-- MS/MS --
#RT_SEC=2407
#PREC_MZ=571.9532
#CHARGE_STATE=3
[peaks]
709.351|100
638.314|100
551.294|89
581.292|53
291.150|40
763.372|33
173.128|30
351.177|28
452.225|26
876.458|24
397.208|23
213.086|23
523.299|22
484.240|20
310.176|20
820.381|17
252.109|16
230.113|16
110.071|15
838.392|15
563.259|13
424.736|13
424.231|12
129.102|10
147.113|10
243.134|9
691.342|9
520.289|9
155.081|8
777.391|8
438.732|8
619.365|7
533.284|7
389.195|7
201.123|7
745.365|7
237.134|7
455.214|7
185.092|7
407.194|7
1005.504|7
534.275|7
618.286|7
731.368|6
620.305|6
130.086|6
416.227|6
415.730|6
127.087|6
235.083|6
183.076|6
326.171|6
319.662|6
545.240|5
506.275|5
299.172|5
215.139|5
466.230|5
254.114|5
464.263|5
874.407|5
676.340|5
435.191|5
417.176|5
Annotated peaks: 110.07 (imm. H); 127.09 (GP-28 internal); 129.10 (y1-18); 130.09 (y1-17); 147.11 (y1); 155.08 (GP internal); 173.13 (a2); 185.09 (PS internal); 201.12 (b2); 213.09 (PD internal); 215.14 (LE-28 internal); 237.13 (HV internal); 243.13 (LE internal); 252.11 (NH internal); 291.15 (y5^2); 310.18 (y2); 319.66 (y6^2); 326.17 (PDL internal); 351.18 (NHV internal); 397.21 (y3); 424.23 (a4); 438.73 (b8^2); 452.23 (b4); 455.21 (PDLE internal); 464.26 (LNHV internal); 466.23 (y4-18); 484.24 (y4); 523.30 (a5); 533.28 (b5-18); 551.29 (b5); 581.29 (y5); 620.31 (y6-18); 638.31 (y6); 691.34 (y7-18); 709.35 (y7); 745.37 (b7-18); 763.37 (b7); 820.38 (y8-18); 838.39 (y8); 876.46 (b8); 1005.50 (b9)
Suggested sequence: SLNHVPDLEAGPSSYK (99%)
Elemental formula: C75H116N20O26; Theoretical neutral mass: 1712.8370 Da; Precursor mass error: +0.5 ppm; Intensity explained: 84%; Bonds covered: 12 of 15; Order not shown by the fragments: S1-L2, N3-H4, P6-D7

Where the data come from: The specimen is from Homo sapiens. Note that fragmentation was by HCD.